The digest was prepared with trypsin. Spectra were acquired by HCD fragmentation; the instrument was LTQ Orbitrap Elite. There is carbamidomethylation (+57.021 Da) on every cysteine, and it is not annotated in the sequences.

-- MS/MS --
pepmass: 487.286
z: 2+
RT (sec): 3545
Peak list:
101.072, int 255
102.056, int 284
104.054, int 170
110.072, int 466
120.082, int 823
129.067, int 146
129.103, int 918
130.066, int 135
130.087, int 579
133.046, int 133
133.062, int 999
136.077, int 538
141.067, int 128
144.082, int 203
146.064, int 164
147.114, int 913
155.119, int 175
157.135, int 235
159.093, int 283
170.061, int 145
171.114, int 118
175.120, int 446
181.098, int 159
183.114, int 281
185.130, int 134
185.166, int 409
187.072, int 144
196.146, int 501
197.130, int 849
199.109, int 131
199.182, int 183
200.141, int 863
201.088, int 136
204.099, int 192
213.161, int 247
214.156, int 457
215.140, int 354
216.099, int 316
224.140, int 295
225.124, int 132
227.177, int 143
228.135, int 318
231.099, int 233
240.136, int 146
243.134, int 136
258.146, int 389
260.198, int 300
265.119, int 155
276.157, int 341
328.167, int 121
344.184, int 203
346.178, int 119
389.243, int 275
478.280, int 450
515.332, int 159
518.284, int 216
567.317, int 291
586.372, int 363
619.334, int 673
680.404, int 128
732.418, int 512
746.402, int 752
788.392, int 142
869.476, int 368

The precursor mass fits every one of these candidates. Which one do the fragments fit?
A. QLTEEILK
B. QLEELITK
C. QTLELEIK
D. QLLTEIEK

Answer: D
Matched fragment ions of the b and y series: 3 for A, 2 for B, 3 for C and 6 for D.

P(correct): 99%
Fragment matches: 147.11 y1+, 276.16 y2+, 389.24 y3+, 518.28 y4+, 619.33 y5+, 732.42 y6+, 129.10 y1-H2O+, 130.09 y1-NH3+, 258.15 y2-H2O+, 224.14 b2-H2O+, 225.12 b2-NH3+, 567.32 b5-H2O+, 680.40 b6-H2O+, 101.07 a1+, 214.16 a2+, 478.28 parent-H2O++, 344.18 int. LTE, 102.06 Imm-E